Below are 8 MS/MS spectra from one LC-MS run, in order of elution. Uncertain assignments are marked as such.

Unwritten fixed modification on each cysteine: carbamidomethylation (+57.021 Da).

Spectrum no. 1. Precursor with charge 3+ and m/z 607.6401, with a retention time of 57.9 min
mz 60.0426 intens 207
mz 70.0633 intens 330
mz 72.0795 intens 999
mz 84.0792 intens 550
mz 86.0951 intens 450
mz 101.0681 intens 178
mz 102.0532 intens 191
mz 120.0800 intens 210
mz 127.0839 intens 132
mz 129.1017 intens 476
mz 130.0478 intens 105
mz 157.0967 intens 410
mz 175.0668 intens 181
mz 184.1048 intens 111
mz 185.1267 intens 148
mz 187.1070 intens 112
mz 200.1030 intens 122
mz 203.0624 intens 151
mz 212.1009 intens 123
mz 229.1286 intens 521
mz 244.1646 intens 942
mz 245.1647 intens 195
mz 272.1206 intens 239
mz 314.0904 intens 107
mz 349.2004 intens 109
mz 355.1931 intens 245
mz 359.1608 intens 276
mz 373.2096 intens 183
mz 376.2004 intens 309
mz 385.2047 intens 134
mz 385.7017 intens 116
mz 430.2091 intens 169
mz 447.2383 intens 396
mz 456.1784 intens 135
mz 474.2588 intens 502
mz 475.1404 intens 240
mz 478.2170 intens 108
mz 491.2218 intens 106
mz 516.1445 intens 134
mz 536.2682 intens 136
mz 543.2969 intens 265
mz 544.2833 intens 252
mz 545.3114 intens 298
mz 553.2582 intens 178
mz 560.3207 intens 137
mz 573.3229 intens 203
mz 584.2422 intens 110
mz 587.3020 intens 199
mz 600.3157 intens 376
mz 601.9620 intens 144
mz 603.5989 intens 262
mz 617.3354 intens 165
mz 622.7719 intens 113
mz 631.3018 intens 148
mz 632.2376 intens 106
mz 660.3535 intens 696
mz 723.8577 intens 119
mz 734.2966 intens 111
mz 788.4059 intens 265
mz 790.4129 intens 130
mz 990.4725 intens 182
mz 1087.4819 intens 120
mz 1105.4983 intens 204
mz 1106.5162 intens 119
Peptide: GK(+43.01)FAIGVDSDQSVTEPK, probability 80%; else (+43.01)-GKFAIGVDSDQSVTEPK, probability 10%
Peak assignments (top candidate):
imm P 70.0633
imm V 72.0795
imm K-NH3 84.0792
imm L/I 86.0951
imm F 120.0800
y(1)-H2O 129.1017
GV internal 157.0967
AI internal 185.1267
y(3)²⁺ 187.1070
b(2)-NH3 212.1009
b(2) 229.1286
y(2) 244.1646
y(3)-H2O 355.1931
y(3) 373.2096
b(3) 376.2004
IGVD internal 385.2047
y(7)-H2O²⁺ 385.7017
b(4)-NH3 430.2091
b(4) 447.2383
y(4) 474.2588
b(5)-NH3 543.2969
y(10)²⁺ 553.2582
b(5) 560.3207
y(5) 573.3229
b(6)-NH3 600.3157
precursor-NH3³⁺ 601.9620
b(6) 617.3354
y(12)²⁺ 631.3018
y(6) 660.3535
y(7) 788.4059
y(9) 990.4725
y(10)-H2O 1087.4819
y(10) 1105.4983

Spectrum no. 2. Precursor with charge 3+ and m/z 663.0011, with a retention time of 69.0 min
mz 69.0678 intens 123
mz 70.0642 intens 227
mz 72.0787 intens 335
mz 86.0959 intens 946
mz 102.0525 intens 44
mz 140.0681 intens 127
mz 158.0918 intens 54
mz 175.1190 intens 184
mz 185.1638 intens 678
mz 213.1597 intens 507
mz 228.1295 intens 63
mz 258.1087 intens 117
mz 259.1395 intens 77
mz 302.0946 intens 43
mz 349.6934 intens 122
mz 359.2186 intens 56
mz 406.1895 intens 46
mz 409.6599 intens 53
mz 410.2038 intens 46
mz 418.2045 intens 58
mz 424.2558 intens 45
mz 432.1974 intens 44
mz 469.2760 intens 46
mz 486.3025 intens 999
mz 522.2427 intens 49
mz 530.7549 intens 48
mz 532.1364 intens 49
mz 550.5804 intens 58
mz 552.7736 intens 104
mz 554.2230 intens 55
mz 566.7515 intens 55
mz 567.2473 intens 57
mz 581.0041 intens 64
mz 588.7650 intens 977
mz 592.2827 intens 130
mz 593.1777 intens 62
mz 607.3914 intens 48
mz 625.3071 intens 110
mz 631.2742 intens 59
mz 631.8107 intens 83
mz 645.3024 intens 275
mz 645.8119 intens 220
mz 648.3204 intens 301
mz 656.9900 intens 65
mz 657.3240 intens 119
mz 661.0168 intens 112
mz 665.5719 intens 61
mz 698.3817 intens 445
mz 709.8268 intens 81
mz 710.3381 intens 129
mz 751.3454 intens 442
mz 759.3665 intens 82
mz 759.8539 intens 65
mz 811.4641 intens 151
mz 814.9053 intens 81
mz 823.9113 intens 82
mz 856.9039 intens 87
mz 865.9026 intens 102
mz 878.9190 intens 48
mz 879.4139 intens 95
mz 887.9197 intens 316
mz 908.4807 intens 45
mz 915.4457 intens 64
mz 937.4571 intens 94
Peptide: IVEQVAANPTDIPDPITR with a calcium ion in place of two protons (+37.947 Da); the site is not settled, probability 40%
Peak assignments:
imm P 70.0642
imm V 72.0787
imm L/I 86.0959
y(1)-NH3 158.0918
y(1) 175.1190
a(2) 185.1638
b(2) 213.1597
EQ internal 258.1087
y(2)-NH3 259.1395
y(6)²⁺ 349.6934
y(4)-NH3 469.2760
y(4) 486.3025
y(16)³⁺ 592.2827
y(17)³⁺ 625.3071
precursor-H2O³⁺ 656.9900
precursor-NH3³⁺ 657.3240
y(6) 698.3817
y(13)²⁺ 709.8268
y(14)²⁺ 759.3665
y(7) 811.4641
y(16)-H2O²⁺ 878.9190
y(16)-NH3²⁺ 879.4139
y(16)²⁺ 887.9197
y(17)²⁺ 937.4571

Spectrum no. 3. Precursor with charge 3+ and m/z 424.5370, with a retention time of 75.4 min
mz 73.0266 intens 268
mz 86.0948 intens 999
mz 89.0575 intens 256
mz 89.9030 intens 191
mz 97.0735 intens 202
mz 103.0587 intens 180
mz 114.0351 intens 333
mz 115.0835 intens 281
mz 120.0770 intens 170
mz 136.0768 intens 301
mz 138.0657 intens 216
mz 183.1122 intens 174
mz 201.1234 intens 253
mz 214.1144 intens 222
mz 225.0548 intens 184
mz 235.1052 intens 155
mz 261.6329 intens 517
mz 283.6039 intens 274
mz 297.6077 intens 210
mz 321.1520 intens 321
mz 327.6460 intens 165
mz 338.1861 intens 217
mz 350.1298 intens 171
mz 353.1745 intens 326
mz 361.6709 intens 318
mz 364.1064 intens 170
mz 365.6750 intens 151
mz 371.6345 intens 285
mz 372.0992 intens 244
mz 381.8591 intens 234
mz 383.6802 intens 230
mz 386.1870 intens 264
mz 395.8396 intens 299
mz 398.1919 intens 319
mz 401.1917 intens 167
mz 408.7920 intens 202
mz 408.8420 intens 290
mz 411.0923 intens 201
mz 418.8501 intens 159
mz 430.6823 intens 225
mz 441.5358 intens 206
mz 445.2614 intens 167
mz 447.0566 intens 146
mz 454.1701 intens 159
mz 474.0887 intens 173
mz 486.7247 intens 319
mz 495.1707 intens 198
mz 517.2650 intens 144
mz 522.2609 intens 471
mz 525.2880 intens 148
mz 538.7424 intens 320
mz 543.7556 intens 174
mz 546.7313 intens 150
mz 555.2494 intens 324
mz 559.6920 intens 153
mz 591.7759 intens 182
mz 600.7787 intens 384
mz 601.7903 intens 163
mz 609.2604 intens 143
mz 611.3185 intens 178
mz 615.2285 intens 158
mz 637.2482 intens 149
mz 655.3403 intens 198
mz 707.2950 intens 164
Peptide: ADLLDAIPSYR plus a calcium ion in place of two protons (+37.947 Da), site not determined, probability 90%
Peak assignments:
imm L/I 86.0948
imm Y 136.0768
y(4)²⁺ 261.6329
y(2)-NH3 321.1520
y(2) 338.1861
y(8)²⁺ 486.7247
DLLD(+37.95) internal 495.1707
y(4) 522.2609
y(10)-H2O²⁺ 591.7759
y(10)²⁺ 600.7787
b(6) 637.2482

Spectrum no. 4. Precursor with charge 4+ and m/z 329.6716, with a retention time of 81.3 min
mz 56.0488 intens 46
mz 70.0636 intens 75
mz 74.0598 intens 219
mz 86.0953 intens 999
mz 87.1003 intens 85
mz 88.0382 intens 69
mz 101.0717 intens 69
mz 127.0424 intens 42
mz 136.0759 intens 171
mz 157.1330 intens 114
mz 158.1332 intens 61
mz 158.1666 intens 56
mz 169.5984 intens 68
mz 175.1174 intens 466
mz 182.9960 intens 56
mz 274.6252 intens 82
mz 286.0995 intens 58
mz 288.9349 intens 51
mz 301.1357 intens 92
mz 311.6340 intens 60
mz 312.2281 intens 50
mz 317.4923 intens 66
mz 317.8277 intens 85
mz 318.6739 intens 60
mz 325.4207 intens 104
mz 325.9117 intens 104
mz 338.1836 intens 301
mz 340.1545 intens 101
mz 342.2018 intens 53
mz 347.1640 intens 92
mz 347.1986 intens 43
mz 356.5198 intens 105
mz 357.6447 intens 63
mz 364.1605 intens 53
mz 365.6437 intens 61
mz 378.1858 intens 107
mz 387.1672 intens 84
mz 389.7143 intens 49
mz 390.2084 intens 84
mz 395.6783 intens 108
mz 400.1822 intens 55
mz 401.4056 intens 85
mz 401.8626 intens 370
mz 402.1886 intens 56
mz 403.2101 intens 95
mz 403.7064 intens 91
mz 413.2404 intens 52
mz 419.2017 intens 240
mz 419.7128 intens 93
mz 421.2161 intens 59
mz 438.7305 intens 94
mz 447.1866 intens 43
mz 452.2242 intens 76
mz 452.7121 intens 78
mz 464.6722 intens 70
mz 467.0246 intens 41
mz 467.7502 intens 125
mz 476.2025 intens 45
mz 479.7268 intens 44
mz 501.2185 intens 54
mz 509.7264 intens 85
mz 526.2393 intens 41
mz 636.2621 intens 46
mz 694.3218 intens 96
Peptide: LALDLEIATYR + a calcium ion in place of two protons (+37.947 Da) (site open), probability 65%; else LALDIEIATYR + a calcium ion in place of two protons (+37.947 Da) (site open), probability 25%
Peak assignments (top candidate):
imm T 74.0598
imm L/I 86.0953
imm L/I iso1 87.1003
imm D 88.0382
imm Y 136.0759
a(2) 157.1330
y(1) 175.1174
y(2) 338.1836
LDL internal 342.2018
y(6)-NH3²⁺ 387.1672
y(6)²⁺ 395.6783
b(4) 413.2404
y(3)-H2O 421.2161
y(7)²⁺ 452.2242
y(8)-NH3²⁺ 501.2185
y(8)²⁺ 509.7264

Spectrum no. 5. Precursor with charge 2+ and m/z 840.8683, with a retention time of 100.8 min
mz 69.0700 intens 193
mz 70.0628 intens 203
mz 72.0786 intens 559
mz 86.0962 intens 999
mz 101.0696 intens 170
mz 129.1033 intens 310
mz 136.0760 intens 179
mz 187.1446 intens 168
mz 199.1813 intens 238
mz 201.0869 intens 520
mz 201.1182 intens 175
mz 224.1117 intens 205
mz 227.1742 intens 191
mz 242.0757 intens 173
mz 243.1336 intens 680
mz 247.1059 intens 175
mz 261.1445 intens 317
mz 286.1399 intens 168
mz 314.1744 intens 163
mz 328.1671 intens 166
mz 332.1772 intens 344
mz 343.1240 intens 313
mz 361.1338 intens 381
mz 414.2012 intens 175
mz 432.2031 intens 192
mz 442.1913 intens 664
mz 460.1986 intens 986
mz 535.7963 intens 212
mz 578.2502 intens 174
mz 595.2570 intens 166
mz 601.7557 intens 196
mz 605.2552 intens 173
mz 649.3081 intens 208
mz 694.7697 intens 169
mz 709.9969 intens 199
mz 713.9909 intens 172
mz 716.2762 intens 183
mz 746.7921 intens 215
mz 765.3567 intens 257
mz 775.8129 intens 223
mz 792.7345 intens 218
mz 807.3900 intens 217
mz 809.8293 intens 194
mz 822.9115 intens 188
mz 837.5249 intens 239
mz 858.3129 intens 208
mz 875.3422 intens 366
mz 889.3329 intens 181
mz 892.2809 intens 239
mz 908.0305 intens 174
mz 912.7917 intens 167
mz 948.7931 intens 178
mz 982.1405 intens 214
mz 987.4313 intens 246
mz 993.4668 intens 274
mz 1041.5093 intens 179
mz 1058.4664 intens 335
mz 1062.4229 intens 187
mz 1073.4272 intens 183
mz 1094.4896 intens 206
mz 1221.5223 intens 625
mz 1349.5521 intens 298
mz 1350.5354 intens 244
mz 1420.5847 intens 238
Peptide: GSDTVYALEDFEAEL plus a sodium ion in place of a proton (+21.982 Da), site not determined, probability 90%
Peak assignments:
imm V 72.0786
imm L/I 86.0962
imm Y 136.0760
EA internal 201.0869
b(3)-H2O 242.0757
y(2)-H2O 243.1336
y(2) 261.1445
y(3)-H2O 314.1744
y(3) 332.1772
b(4)-H2O 343.1240
b(4) 361.1338
b(5)-H2O 442.1913
b(5) 460.1986
b(6)-H2O 605.2552
b(8) 807.3900
y(8) 987.4313
y(9) 1058.4664
b(10) 1073.4272
y(10) 1221.5223
b(12) 1349.5521
b(13) 1420.5847

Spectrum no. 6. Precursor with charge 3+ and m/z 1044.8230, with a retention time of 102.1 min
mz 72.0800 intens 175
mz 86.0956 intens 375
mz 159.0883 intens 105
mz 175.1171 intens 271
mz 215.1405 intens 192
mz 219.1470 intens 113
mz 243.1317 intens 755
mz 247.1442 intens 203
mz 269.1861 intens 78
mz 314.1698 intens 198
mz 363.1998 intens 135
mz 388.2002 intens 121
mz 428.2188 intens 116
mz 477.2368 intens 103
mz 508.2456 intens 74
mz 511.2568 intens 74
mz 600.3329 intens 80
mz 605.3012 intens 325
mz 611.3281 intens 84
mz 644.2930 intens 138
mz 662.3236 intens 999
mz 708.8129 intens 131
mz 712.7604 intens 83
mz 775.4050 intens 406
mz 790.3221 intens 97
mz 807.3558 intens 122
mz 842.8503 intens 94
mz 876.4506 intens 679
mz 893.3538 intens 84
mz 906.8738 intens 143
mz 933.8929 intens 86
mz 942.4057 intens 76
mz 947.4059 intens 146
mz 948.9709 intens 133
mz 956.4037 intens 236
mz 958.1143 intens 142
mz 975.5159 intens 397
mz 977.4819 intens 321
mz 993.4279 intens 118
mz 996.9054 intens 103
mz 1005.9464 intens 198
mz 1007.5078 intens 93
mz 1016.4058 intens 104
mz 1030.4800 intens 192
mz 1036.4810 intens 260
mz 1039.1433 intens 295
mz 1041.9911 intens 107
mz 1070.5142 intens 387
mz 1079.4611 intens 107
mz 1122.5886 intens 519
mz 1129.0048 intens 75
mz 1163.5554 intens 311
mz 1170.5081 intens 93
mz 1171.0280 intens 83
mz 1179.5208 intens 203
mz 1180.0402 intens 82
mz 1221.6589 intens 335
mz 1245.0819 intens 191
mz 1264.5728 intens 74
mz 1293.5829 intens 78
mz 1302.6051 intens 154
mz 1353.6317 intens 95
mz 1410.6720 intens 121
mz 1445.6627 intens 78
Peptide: LEANTDYWGEGPNVDEVVFVTIGQNSTR with a sodium ion in place of a proton (+21.982 Da) (unlocalised), probability 90%
Peak assignments:
imm V 72.0800
imm L/I 86.0956
y(1) 175.1171
a(2) 215.1405
VF-CO internal 219.1470
b(2) 243.1317
VF internal 247.1442
b(3) 314.1698
y(3) 363.1998
y(7)²⁺ 388.2002
b(4) 428.2188
y(4) 477.2368
b(5)-H2O 511.2568
y(5) 605.3012
y(11)²⁺ 611.3281
b(6) 644.2930
y(6) 662.3236
y(7) 775.4050
b(7)-NH3 790.3221
b(7) 807.3558
y(8) 876.4506
y(17)²⁺ 948.9709
y(9) 975.5159
y(18)²⁺ 977.4819
b(8) 993.4279
precursor-NH3³⁺ 1039.1433
y(19)²⁺ 1041.9911
y(20)²⁺ 1070.5142
y(10) 1122.5886
y(21)²⁺ 1163.5554
y(11) 1221.6589
y(22)²⁺ 1245.0819
y(23)-H2O²⁺ 1293.5829
y(23)²⁺ 1302.6051
y(26)²⁺ 1445.6627

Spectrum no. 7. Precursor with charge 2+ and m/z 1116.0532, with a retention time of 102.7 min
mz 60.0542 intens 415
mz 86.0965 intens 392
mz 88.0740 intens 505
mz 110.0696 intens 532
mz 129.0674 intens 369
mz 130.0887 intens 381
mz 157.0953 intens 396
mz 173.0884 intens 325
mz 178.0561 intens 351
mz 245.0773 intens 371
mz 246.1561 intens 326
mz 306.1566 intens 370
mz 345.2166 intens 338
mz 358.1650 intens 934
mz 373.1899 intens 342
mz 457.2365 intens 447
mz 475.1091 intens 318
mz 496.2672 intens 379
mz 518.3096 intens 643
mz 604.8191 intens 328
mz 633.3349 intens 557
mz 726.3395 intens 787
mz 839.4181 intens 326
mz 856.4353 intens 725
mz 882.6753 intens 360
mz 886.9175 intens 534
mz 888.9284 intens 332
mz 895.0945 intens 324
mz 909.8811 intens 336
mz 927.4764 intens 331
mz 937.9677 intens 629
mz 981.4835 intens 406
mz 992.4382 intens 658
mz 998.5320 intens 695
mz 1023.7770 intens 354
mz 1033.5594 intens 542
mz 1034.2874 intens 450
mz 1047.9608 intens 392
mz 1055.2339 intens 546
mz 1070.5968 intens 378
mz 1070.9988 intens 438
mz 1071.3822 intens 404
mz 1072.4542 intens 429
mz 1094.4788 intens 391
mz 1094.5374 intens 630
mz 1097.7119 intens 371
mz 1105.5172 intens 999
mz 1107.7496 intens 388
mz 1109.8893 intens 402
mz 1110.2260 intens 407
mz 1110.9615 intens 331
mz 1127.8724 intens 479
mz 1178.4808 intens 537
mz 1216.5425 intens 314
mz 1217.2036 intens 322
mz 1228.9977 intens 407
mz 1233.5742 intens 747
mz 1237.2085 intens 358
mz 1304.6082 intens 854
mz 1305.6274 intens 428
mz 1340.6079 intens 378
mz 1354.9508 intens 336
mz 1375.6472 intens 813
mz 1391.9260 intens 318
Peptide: DEIVDK(+43.01)LAAQIDEDDLVMR, probability 90%
Stretches of unproven order: D1-E2, D5-L7, D12-D14, L16-V17, M18-R19
Peak assignments:
imm L/I 86.0965
b(2) 245.0773
y(2) 306.1566
b(3) 358.1650
b(4) 457.2365
y(4) 518.3096
y(5) 633.3349
b(6)-NH3 726.3395
b(7)-NH3 839.4181
b(7) 856.4353
b(8) 927.4764
b(9)-NH3 981.4835
y(8) 992.4382
b(9) 998.5320
y(9) 1105.5172
y(10)-NH3 1216.5425
y(10) 1233.5742
y(11) 1304.6082
y(12) 1375.6472

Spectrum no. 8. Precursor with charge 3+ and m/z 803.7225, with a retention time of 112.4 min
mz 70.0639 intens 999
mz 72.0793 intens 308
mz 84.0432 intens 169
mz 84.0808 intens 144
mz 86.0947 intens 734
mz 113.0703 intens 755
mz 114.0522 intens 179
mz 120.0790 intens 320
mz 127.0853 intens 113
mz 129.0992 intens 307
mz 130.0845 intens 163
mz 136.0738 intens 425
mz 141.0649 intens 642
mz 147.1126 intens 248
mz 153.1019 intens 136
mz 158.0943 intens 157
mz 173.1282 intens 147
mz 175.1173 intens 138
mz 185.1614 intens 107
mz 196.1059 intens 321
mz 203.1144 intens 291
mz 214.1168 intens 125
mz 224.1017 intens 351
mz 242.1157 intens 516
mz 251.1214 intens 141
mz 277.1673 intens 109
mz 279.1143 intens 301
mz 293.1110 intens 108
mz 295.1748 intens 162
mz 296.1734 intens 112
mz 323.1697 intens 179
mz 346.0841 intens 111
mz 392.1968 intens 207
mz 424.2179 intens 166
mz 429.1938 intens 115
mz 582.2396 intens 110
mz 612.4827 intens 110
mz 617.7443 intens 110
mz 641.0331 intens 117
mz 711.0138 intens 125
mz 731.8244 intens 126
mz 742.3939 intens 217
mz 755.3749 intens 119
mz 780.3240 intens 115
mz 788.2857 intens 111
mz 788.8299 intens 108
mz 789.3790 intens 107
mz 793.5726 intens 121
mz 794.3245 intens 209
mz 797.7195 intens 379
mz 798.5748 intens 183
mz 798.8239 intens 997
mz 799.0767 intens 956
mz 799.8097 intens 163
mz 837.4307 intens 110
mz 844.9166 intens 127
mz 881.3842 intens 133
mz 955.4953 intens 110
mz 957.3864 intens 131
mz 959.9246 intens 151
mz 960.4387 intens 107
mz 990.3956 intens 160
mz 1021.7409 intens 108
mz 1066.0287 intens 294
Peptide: unassigned

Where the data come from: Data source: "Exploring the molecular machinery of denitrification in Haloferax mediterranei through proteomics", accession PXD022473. The sample material stems from Haloferax mediterranei ATCC 33500. Membrane pellet solubilised with Triton X-100, enriched by DEAE-Sepharose then Q-Sepharose; TCA precipitation, reduction, alkylation, trypsin in-solution digestion, C18 desalting; Agilent 1290 LC with AdvanceBio peptide mapping column, 6550 QTOF, positive ESI, Auto MS/MS top 20. Recorded for this sample: strain: R-4 (ATCC 33500); material: membrane fraction (detergent micelles); genotype: wild type; treatment: anaerobic with 50 mM nitrate (denitrifying); time: 6 days anaerobic incubation; medium: 20% salt water with 0.5% yeast extract; extract: Triton X-100 solubilised membrane proteins; method: reversed-phase peptide LC, positive ESI QTOF, Auto MS/MS. Digestion of the proteins employed trypsin. The method of fragmentation was CID.